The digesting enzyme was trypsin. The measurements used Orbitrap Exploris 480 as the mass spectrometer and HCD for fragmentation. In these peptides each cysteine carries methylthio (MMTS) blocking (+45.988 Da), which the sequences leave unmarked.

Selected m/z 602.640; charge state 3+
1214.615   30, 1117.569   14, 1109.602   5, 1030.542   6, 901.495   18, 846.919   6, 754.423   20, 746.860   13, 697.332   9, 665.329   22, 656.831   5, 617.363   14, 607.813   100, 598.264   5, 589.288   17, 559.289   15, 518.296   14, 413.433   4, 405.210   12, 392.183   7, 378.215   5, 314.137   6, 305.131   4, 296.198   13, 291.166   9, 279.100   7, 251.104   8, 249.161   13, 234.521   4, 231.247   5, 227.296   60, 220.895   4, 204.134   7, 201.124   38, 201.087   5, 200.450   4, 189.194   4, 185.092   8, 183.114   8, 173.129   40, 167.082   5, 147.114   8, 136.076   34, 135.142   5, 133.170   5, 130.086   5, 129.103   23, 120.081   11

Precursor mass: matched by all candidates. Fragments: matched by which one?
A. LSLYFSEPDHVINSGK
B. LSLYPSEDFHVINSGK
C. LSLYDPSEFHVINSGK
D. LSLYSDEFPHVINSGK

Pick C, LSLYDPSEFHVINSGK.

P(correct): 0.99
Marked peaks: Imm-F = 120.081; y1-H2O = 129.103; y1-NH3 = 130.086; Imm-Y = 136.076; y1 = 147.114; internal PS-H2O = 167.082; a2 = 173.129; b2-H2O = 183.114; internal PS = 185.092; b2 = 201.124; y2 = 204.134; internal YD-CO = 251.104; internal YD = 279.100; y3 = 291.166; b3-H2O = 296.198; internal PSE = 314.137; internal LYD = 392.183; y4 = 405.210; y5 = 518.296; y10^2+ = 559.289; internal PSEFH = 598.264; y11^2+ = 607.813; y6 = 617.363; y12^2+ = 665.329; internal PSEFHV = 697.332; y13^2+ = 746.860; y7 = 754.423; y15^2+ = 846.919; y8 = 901.495; y9 = 1030.542; y10 = 1117.569; y11 = 1214.615